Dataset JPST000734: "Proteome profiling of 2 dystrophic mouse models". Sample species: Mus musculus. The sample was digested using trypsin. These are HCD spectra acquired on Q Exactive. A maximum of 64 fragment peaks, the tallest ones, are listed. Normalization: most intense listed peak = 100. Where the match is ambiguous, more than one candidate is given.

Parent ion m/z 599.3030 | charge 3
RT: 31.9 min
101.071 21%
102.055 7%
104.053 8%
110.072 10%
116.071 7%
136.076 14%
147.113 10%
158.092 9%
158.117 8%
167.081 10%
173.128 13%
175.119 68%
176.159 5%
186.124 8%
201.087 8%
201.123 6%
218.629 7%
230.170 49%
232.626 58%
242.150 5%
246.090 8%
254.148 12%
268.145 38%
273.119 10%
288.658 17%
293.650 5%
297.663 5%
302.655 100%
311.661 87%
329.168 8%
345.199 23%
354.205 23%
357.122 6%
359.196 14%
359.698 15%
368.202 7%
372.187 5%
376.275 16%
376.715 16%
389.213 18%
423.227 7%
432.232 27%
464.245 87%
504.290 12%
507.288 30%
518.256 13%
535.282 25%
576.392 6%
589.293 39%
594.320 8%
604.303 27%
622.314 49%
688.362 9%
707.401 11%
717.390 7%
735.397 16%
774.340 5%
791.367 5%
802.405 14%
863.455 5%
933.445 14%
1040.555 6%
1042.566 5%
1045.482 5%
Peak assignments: 101.071 imm(Q), 102.055 imm(E), 104.053 imm(M), 110.072 imm(H), 158.092 y1-NH3, 173.128 internal-SI-CO, 175.119 y1, 201.087 internal-AE, 201.123 internal-SI, 230.170 tag ion, 232.626 b2 2+, 242.150 internal-IQ, 246.090 internal-MN, 268.145 b3 2+, 273.119 y2-NH3, 302.655 b4-H2O 2+, 311.661 b4 2+, 359.196 b5-H2O 2+, 368.202 b5 2+, 372.187 y3-NH3, 389.213 y3, 423.227 b6-H2O 2+, 432.232 b6 2+, 464.245 b2, 507.288 a3, 518.256 y4, 535.282 b3, 589.293 y5, 594.320 a4, 604.303 b9 2+, 622.314 b4, 688.362 y6, 707.401 a5, 717.390 b5-H2O, 735.397 b5, 802.405 y7, 863.455 b6, 933.445 y8
Candidates:
- (+229.16)-D(-18.01)HASIQMNVAEVDR | tentative
Neutral mass: 1794.887 Da